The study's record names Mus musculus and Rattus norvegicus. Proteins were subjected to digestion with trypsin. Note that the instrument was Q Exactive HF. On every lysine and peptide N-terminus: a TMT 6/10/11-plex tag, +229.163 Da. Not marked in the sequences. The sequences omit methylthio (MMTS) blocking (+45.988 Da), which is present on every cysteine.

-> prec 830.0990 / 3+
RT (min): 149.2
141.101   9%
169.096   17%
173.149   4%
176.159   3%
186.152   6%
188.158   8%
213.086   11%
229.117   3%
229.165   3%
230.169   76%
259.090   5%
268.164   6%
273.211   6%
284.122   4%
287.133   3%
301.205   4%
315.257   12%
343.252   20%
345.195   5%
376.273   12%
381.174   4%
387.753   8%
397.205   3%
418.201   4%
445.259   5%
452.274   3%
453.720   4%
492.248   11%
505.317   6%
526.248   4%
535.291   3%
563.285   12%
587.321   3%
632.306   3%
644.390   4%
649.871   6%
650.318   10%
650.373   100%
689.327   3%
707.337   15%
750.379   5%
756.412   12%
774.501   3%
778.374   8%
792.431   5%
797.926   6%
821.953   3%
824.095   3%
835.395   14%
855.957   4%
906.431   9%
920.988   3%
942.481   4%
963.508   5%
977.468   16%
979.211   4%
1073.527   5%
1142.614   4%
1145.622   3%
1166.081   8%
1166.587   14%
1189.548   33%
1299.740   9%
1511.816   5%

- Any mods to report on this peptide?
  None to report.

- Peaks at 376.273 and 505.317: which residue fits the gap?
  The match is glutamate (E): gap 129.044, residue mass 129.043.

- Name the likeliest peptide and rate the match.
  LCASGAGAAPDPAVEEIREK (99%)

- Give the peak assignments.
  141.101 int AP-CO; 169.096 int AP; 213.086 int PD; 229.117 int VE; 230.169 cleaved tag; 259.090 int EE; 268.164 int PAV; 284.122 int APD; 287.133 int ASGA; 315.257 a1; 343.252 b1; 376.273 y1; 381.174 int APDP; 387.753 y4++; 397.205 int PAVE; 452.274 y5++; 492.248 b2; 505.317 y2; 526.248 int PAVEE; 535.291 a3; 563.285 b3; 632.306 b4-H2O; 644.390 y3-NH3; 650.318 b4; 650.373 y9++; 689.327 b5-H2O; 707.337 b5; 750.379 a6; 756.412 y11++; 774.501 y4; 778.374 b6; 824.095 precursor-H2O+++; 835.395 b7; 855.957 y14++; 906.431 b8; 963.508 y17++; 977.468 b9; 1073.527 y19++; 1189.548 b11; 1299.740 y9; 1511.816 y11

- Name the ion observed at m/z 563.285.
  m/z 563.285 is identified as b3, representing the first 3 residues (LCA), charge 1+.

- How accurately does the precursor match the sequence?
  A theoretical m/z of 830.1029 puts the error at -4.6 ppm.

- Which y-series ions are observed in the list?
  y1, y2, y4, y5, y9, y11, y14, y17 and y19.